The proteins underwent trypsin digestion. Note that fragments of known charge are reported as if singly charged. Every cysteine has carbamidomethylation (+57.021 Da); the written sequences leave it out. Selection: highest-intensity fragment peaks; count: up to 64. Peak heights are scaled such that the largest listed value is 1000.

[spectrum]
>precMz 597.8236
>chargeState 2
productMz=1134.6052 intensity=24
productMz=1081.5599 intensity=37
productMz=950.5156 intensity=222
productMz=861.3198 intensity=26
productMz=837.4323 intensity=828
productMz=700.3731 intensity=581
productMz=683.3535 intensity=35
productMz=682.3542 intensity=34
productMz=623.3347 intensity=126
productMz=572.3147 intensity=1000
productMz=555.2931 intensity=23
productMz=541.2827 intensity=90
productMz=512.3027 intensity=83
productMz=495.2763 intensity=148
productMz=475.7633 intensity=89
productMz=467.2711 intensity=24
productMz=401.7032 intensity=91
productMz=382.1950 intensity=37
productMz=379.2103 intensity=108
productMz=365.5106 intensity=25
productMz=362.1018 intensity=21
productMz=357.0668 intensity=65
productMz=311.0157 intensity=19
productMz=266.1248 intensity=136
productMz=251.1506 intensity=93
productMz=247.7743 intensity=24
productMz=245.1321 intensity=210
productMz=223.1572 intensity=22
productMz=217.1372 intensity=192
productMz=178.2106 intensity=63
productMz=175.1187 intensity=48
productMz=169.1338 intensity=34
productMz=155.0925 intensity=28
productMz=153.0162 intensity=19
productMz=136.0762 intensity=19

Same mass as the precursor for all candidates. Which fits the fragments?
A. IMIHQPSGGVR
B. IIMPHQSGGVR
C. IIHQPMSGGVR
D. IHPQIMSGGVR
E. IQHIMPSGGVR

Candidate A: IMIHQPSGGVR. b and y ions matched in the spectrum: 11 for A, 4 for B, 3 for C, 4 for D and 6 for E.

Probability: 99%
Ions assigned: y6 at 572.3147, y8 at 837.4323, y7 at 700.3731, y9 at 950.5156, b2 at 245.1321, a2 at 217.1372, b4 at 495.2763, int HQ at 266.1248, b5 at 623.3347, int IHQ at 379.2103, int IH at 251.1506, y10++ at 541.2827, y9++ at 475.7633, y1 at 175.1187, y10 at 1081.5599, y7-NH3 at 683.3535, y6-NH3 at 555.2931, int IH-CO at 223.1572